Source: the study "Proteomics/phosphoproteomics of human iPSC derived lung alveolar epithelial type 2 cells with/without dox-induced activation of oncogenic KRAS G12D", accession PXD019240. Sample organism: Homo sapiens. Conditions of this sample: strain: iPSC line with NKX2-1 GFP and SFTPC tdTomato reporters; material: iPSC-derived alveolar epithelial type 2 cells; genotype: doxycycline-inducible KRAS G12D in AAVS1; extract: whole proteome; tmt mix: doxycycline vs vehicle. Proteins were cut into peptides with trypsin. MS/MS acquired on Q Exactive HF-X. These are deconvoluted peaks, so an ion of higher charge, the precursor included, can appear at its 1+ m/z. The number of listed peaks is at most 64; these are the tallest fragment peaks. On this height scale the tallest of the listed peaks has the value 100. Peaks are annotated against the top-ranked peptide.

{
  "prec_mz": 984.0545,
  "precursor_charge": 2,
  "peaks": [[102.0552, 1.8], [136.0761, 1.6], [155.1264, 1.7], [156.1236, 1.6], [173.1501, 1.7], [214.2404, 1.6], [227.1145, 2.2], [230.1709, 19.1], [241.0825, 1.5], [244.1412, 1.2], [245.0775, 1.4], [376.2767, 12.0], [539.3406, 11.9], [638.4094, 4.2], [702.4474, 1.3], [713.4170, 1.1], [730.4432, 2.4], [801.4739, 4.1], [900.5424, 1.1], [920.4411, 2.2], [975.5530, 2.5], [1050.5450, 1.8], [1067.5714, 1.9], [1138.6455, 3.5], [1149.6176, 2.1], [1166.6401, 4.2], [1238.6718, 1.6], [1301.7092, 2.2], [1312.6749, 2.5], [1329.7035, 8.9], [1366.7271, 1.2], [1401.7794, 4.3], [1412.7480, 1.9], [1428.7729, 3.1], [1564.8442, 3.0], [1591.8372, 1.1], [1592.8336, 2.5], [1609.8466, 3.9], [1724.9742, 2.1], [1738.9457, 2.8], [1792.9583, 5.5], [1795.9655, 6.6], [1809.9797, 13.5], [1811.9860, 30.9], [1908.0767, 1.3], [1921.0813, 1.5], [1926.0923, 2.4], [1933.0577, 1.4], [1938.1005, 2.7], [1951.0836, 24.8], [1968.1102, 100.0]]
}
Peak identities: 376.2767 (y1); 539.3406 (y2); 638.4094 (y3); 801.4739 (y4); 900.5424 (y5); 244.1412 (b2); 730.4432 (b4); 1067.5714 (b7); 1166.6401 (b8); 1329.7035 (b9); 1428.7729 (b10); 1591.8372 (b11); 227.1145 (b2-NH3); 713.4170 (b4-NH3); 1050.5450 (b7-NH3); 1149.6176 (b8-NH3); 1312.6749 (b9-NH3); 702.4474 (a4); 1138.6455 (a8); 1301.7092 (a9); 102.0552 (E immonium); 136.0761 (Y immonium); 230.1709 (whole tag)
Best candidate: SRK[+229.1629]ESYSVYVYK[+229.1629] [confident]
Chemical formula: C85[13C]8H145N19[15N]2O25; Matched intensity: 29%; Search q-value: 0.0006; Order not fixed by the main ion series: S1-R2, K3-E4, S5-S7